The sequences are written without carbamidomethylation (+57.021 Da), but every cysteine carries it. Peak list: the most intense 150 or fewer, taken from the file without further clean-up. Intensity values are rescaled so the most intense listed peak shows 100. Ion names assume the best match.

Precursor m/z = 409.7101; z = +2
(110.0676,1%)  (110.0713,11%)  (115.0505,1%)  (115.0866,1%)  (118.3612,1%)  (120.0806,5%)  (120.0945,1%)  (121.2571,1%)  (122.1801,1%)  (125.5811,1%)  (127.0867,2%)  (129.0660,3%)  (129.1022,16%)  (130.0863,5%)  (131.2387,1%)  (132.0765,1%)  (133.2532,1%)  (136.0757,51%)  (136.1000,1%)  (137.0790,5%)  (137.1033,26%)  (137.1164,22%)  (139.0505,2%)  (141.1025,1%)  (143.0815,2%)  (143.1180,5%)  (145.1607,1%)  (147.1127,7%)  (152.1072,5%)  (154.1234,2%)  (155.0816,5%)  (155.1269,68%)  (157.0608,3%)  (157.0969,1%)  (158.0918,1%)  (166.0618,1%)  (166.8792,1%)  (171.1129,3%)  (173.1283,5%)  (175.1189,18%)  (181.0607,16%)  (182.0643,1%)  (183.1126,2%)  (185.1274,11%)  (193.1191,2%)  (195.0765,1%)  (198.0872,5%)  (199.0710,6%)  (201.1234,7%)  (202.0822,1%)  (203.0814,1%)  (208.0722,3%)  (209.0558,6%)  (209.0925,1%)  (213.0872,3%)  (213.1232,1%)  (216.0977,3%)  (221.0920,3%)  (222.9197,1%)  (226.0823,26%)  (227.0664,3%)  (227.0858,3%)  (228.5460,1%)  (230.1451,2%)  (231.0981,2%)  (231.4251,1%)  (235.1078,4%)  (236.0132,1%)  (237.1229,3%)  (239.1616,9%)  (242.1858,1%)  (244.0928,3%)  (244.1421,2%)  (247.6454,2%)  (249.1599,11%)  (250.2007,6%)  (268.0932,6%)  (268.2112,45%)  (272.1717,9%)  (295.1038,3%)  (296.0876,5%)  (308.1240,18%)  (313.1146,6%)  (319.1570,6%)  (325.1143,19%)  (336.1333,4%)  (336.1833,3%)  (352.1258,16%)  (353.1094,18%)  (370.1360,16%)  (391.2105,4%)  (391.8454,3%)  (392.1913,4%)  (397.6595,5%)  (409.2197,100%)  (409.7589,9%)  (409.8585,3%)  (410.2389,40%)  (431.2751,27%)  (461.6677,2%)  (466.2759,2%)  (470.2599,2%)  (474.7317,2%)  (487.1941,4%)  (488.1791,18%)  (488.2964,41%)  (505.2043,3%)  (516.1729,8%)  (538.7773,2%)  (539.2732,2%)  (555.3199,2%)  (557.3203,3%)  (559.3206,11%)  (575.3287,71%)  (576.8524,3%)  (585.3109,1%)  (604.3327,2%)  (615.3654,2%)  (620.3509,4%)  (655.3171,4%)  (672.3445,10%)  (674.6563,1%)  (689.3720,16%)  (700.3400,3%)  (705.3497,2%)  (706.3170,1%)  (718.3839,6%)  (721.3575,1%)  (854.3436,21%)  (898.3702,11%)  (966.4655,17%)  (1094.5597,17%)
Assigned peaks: 155.13: y1, 268.21: y2, 431.28: y3, 488.30: y4, 575.33: y5, 689.37: y6, 244.09: b2, 137.12: y1-H2O, 250.20: y2-H2O, 557.32: y5-H2O, 672.34: y6-NH3, 336.18: y6-H2O++, 226.08: b2-H2O, 227.07: b2-NH3, 313.11: b3-H2O, 370.14: b4-H2O, 216.10: a2, 202.08: internal-NS, 221.09: internal-GY, 308.12: internal-SGY, 136.08: immonium Y, 137.08: immonium Y isotope, 227.09: b2-H2O isotope
Top hit: ENSGYLK[Label:13C(6)15N(2)] (confidence 0.99)
Intensity explained: 41%; Cleavages seen: 6 of 6; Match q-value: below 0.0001; Source protein: Mitochondrial import receptor subunit TOM70 (TOMM70, O94826); Protein positions: 294-300; Measured neutral mass: 817.406 Da; Residues whose order the peaks leave open: none

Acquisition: Organism of origin: Homo sapiens. Sample conditions: strain: Jurkat T cells with heavy-labelled Raji B cells; material: PD-1-OST affinity-purified complexes from cell lysate; extract: Strep-Tactin affinity purification. The proteins had been digested by trypsin. Acquisition instrument: Orbitrap Fusion Lumos. The peak lists were processed by MaxQuant, which moves fragments of known charge to their 1+ m/z.